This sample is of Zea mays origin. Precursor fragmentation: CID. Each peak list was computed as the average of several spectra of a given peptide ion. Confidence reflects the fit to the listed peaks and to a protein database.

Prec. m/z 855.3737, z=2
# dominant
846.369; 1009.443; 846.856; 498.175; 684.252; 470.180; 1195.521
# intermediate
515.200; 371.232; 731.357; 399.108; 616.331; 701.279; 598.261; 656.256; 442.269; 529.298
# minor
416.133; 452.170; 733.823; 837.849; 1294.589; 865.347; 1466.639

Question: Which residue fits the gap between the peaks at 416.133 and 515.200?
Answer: The separation is 99.067, consistent with valine (V) at residue mass 99.068.

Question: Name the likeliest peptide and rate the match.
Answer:
* QDN[+0.9840]GVWYDDSSAPVR (99%)

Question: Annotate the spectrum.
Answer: 371.232 (y3) | 399.108 (b4-NH3) | 416.133 (b4) | 442.269 (y4) | 498.175 (b5-NH3) | 515.200 (b5) | 529.298 (y5) | 598.261 (y10++) | 616.331 (y6) | 684.252 (b6-NH3) | 701.279 (b6) | 731.357 (y7) | 733.823 (y13++) | 846.369 (y8) | 846.856 (parent-NH3++) | 1009.443 (y9) | 1195.521 (y10) | 1294.589 (y11) | 1466.639 (y13)